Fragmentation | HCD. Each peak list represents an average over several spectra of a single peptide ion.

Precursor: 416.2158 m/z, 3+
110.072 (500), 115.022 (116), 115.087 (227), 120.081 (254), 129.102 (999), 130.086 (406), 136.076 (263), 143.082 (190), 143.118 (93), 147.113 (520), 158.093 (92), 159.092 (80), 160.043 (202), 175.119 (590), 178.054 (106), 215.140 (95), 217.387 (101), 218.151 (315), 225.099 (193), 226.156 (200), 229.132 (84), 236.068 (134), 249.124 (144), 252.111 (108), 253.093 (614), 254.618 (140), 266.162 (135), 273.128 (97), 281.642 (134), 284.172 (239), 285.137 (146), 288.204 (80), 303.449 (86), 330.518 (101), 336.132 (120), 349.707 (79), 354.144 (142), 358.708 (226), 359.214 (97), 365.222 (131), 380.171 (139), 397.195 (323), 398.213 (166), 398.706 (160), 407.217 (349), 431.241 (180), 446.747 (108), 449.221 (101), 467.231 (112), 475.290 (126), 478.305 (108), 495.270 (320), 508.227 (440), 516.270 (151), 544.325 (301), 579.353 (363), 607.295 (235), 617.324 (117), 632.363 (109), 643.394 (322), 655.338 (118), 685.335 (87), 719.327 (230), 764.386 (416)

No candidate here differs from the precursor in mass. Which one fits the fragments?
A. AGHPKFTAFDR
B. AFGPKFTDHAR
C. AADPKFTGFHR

Candidate C.

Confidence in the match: near certain
Peak identities:
* 175.119 = y1
* 516.270 = y4
* 617.324 = y5
* 764.386 = y6
* 446.747 = y7^2+
* 495.270 = y8^2+
* 330.518 = y8^3+
* 143.082 = b2
* 158.093 = y1-NH3
* 115.087 = a2
* 110.072 = immonium H
* 120.081 = immonium F